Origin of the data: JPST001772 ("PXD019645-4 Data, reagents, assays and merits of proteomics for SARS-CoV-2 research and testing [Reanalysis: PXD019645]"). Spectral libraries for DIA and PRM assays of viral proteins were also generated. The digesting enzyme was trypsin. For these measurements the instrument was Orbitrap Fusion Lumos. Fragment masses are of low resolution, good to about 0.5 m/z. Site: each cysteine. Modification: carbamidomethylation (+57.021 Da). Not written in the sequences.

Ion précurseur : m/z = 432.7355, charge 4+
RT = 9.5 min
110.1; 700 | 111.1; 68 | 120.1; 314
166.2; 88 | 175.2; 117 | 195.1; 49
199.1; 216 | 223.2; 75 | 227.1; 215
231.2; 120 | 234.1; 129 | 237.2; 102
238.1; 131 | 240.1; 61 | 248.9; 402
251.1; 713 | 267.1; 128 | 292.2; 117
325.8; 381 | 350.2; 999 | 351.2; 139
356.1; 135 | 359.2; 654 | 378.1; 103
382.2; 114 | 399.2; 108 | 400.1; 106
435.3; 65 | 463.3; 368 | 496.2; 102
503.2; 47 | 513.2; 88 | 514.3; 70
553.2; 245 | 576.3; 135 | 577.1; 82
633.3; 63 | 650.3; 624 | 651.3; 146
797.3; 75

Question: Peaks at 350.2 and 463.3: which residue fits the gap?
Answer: Measured gap 113.1 versus residue mass 113.1: a match to leucine or isoleucine (L/I).

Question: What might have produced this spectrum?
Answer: LHVLLPEEFPGHPSR, 99%

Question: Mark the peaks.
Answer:
110.1	imm(H)
120.1	imm(F)
175.2	y(1)
223.2	a(2)
248.9	y(4)(2+)
251.1	b(2)
325.8	y(6)(2+)
350.2	b(3)
351.2	b(3) iso1
359.2	y(3)
399.2	y(7)(2+)
435.3	a(4)
463.3	b(4)
496.2	y(4)
553.2	y(5)
576.3	b(5)
650.3	y(6)
651.3	y(6) iso1
797.3	y(7)

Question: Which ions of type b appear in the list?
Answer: b2, b3, b4 and b5.

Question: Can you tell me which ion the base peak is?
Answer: You are looking at b(3) at m/z 350.2, which corresponds to the first 3 residues (LHV), charge 1+.

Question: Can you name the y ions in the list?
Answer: y1, y3, y4, y5, y6 and y7.